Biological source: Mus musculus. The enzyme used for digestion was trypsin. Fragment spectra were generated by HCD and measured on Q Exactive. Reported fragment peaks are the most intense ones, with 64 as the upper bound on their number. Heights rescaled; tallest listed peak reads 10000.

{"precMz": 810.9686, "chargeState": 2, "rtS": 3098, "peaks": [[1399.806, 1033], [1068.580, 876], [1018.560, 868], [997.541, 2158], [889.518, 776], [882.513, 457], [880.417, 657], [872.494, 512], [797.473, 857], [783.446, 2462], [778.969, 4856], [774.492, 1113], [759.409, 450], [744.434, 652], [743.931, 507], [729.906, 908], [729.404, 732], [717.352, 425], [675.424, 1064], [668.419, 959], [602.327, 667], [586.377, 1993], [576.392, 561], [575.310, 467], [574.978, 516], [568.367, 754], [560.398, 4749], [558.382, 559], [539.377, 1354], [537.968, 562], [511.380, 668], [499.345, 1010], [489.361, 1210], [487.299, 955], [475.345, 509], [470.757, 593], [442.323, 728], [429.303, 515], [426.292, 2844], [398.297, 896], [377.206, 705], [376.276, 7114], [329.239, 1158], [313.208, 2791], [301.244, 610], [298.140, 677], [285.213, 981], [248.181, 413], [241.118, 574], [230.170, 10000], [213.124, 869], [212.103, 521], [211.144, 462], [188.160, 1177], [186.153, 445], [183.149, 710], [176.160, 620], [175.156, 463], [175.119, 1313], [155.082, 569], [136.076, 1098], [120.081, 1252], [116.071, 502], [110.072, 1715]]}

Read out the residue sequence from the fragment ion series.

The precursor at m/z 810.9686 with charge 2+ has a neutral mass of 1619.923 Da.

y series, reading in from the C-terminus, initial value water plus a proton (19.018):
y1 376.276: +357.258 = K(+229.16)
y2 489.361: +113.085 = L/I
y3 560.398: +71.037 = A
y4 675.424: +115.026 = D
y5 774.492: +99.068 = V
y6 889.518: +115.026 = D
y7 1018.560: +129.042 = E
Subtract the last y ion from the whole peptide (MH+): 602.37 = a gap of unknown composition

These steps get as far as <gap 602.37>EDVDALK[TMT6plex], leaving the gaps open. L = Leu or Ile.

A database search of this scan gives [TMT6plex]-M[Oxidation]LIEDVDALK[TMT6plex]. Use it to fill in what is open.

[TMT6plex]-M[Oxidation]LI weighs 602.366, for the gap of 602.37.
The peptide's calculated mass is 1619.921 Da.

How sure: firm
Peaks accounted for: 230.170 (intact tag), 376.276 (y1), 377.206 (b1), 426.292 (b2-CH4SO), 489.361 (y2), 539.377 (b3-CH4SO), 560.398 (y3), 668.419 (b4-CH4SO), 675.424 (y4), 774.492 (y5), 778.969 (parent-CH4SO²⁺), 783.446 (b5-CH4SO), 872.494 (y6-NH3), 882.513 (b6-CH4SO), 889.518 (y6), 997.541 (b7-CH4SO), 1018.560 (y7), 1068.580 (b8-CH4SO)